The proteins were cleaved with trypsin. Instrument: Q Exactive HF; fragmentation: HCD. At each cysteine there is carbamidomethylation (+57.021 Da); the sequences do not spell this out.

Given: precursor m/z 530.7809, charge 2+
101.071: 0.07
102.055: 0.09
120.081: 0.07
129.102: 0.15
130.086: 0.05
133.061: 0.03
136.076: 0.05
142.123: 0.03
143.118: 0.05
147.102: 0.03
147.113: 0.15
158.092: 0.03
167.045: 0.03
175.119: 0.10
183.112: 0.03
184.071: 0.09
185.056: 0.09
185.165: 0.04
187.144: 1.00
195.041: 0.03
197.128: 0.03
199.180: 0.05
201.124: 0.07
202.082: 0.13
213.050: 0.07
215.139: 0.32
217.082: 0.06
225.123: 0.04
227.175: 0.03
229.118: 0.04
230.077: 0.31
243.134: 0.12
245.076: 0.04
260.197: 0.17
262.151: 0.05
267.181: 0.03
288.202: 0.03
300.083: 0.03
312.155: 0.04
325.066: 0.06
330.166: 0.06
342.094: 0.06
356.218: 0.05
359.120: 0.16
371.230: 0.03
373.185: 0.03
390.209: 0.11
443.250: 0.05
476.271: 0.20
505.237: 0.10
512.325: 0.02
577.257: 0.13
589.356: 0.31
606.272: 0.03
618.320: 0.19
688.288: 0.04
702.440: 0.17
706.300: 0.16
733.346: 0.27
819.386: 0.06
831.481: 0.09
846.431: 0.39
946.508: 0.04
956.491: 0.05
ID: NDEIISELK, 0.99
Mods: none; Calculated monoisotopic mass: 1059.5448 Da; Precursor mass error: +2.3 ppm; Residues the ladder does not order: S6-E7
What each peak is: y1 (147.11), y2 (260.20), y4 (476.27), y5 (589.36), y6 (702.44), y7 (831.48), y8 (946.51), b2 (230.08), b3 (359.12), y1-H2O (129.10), y1-NH3 (130.09), y3-H2O (371.23), b2-NH3 (213.05), b3-NH3 (342.09), a2 (202.08), int ISE-H2O (312.16), int ISE (330.17), int EII (356.22), int EIIS (443.25), imm E (102.06)